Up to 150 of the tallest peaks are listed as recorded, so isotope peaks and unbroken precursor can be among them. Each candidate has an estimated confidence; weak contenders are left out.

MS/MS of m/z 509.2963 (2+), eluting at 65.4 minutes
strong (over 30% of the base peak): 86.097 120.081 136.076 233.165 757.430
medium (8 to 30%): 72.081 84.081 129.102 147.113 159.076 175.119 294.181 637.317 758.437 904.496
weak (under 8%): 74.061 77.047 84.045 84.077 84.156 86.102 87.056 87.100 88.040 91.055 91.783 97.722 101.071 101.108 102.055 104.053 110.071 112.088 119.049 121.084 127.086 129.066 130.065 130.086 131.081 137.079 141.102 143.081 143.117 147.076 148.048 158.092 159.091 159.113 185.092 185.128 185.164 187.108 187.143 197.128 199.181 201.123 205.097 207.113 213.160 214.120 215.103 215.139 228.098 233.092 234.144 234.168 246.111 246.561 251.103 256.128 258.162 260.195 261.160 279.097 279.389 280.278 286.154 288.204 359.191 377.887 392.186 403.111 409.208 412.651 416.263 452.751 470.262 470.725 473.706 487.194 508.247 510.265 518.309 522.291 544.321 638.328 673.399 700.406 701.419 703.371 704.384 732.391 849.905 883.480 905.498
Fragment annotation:
- y1, 175.119
- y2, 288.204
- y3, 416.263
- y4, 544.321
- y6, 700.406
- y7, 757.430
- y8, 904.496
- y8++, 452.751
- b2, 261.160
- y1-NH3, 158.092
- a2, 233.165
- FG internal, 205.097
- GGV internal, 214.120
- V immonium, 72.081
- Q-NH3 immonium, 84.045
- L/I immonium, 86.097
- Q immonium, 101.071
- R-NH3 immonium, 112.088
- F immonium, 120.081
- L/I immonium iso1, 87.100
- F immonium iso1, 121.084
- a2 iso1, 234.168
- y7 iso1, 758.437
- y8 iso1, 905.498
Assignment: IFGGVQQLR (0.99)
PTMs: none | Monoisotopic mass: 1016.5767 Da | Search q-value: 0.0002 | Protein match: Voltage-dependent calcium channel subunit alpha-2/delta-2 (Cacna2d2, Q6PHS9) | Location: 90-98 | Observed mass: 1016.578 Da | Order taken from the database: G4-V5

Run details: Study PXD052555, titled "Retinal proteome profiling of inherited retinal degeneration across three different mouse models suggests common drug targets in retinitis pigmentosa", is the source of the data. Organism: Mus musculus. The sample: material: retina; genotype: wild type; health: healthy; time: postnatal day 38; setting: dark rearing to postnatal day 28, then cyclic light rearing for 9 days; sex: female. The proteins underwent trypsin digestion. Instrument: Q Exactive, HCD.